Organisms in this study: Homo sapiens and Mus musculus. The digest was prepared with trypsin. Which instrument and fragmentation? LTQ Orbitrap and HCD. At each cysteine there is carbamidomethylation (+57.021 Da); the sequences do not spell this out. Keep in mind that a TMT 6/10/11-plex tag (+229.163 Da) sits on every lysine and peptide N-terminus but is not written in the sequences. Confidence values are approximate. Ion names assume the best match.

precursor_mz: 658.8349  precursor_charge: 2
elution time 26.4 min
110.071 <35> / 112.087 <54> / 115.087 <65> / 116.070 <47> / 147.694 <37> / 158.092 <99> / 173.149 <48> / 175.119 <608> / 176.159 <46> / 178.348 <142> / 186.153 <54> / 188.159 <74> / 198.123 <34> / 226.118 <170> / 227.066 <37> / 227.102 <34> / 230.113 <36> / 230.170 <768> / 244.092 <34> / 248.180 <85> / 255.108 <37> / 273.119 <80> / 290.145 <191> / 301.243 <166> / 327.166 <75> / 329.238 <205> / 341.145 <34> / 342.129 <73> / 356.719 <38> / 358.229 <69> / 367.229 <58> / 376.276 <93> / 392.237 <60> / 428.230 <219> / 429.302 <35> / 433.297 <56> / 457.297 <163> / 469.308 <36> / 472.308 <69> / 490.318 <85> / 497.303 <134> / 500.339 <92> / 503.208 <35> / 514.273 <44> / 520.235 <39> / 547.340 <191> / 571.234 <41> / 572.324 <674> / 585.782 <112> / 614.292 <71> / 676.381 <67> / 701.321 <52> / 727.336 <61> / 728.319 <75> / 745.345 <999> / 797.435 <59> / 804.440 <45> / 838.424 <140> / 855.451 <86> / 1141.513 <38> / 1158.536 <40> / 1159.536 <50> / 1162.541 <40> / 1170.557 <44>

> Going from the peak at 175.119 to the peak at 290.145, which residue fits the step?
The spacing of 115.026 matches aspartate (D), whose residue mass is 115.027.

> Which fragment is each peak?
175.119: y1 +R
290.145: y2 +D
520.235: y4 +TE
745.345: y6 +PQ
329.238: b1 +V
457.297: b2 +Q
572.324: b3 +D
797.435: b5 +PQ
158.092: y1-NH3
273.119: y2-NH3
503.208: y4-NH3
727.336: y6-H2O
728.319: y6-NH3
301.243: a1
429.302: a2
198.123: PQ-CO internal
226.118: PQ internal
230.113: QT internal
244.092: QD internal
327.166: PQT internal
341.145: QDP internal
571.234: PQTED internal
112.087: imm. R-NH3
230.170: whole tag

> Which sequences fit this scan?
VQDPQTEDR - 0.99

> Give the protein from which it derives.
Fizzy-related protein homolog (FZR1, Q9UM11, Homo sapiens), residues 107 to 115; number of other genes with the same peptide: 1.